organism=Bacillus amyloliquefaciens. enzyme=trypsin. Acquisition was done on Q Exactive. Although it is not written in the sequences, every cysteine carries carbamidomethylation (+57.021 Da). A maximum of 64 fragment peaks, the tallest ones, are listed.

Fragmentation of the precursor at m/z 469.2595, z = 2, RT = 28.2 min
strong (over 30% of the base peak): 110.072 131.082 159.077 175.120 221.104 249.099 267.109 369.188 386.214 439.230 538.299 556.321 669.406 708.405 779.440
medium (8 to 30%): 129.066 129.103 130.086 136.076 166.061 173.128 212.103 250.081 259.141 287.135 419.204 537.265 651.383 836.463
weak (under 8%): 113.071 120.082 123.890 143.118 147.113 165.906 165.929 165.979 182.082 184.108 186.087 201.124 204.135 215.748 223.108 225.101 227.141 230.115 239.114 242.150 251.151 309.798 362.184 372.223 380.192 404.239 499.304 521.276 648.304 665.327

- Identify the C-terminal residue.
  R, arginine.

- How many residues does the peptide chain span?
  Its length is 9 residues.

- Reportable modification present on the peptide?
  No modification to report.

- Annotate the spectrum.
  175.12 (y1 +R) | 439.23 (y3 +YT) | 538.30 (y4 +V) | 651.38 (y5 +I) | 708.41 (y6 +G) | 779.44 (y7 +A) | 836.46 (y8 +G) | 159.08 (b2 +TG) | 230.12 (b3 +A) | 287.14 (b4 +G) | 259.14 (y2-17) | 521.28 (y4-17) | 212.10 (b3-18) | 131.08 (a2) | 129.07 (internal GA) | 186.09 (internal GAG) | 242.15 (internal AGI) | 136.08 (immonium Y)

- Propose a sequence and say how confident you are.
  * TGAGIVYTR (prob. 99%)

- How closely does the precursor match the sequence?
  Error in ppm: +1.7 (calculated m/z 469.2587).

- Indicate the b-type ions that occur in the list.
  b2, b3 and b4.